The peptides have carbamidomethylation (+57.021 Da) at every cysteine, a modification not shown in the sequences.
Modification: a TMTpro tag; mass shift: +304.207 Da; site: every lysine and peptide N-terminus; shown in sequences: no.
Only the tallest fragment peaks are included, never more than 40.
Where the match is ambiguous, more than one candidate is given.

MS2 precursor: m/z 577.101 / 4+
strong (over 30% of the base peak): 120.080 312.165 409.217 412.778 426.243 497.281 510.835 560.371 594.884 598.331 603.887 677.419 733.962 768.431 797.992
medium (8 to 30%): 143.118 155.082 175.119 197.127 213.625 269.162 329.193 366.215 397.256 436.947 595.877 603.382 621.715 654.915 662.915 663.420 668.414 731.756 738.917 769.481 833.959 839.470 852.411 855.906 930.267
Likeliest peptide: SKPVVSFIAGLTAPPGR
Confidence: confident
Mods: only the fixed ones
Elemental formula: C94[13C]14H179N23[15N]4O27
Share of listed intensity explained: 81%
Source protein: Succinate--CoA ligase [ADP/GDP-forming] subunit alpha, mitochondrial (SUCLG1, P53597)
Residues: 279-295
Neutral mass: 2304.375 Da
Explained peaks: y4 (426.243), b6-H2O^2 (594.884), immonium F (120.080), b7^2 (677.419), b6^2 (603.887), b4^2 (510.835), b2^2 (412.778), y4-NH3 (409.217), b5^2 (560.371), y5 (497.281), b8^2 (733.962), y8 (768.431), b10^2 (797.992), y6 (598.331), y3-NH3 (312.165), y9 (839.470), b7-H2O^2 (668.414), b9^2 (769.481), y1 (175.119), y4^2 (213.625), y3 (329.193), PV internal (197.127), PG internal (155.082)

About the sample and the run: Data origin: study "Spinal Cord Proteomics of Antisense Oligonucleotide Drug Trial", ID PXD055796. The biological material was derived from Homo sapiens. Sample conditions: run type: fraction series; material: spinal cord tissue; extract: high-pH reversed-phase peptide fraction; fraction: 62. The digesting enzyme was trypsin. Acquired on Orbitrap Astral with HCD.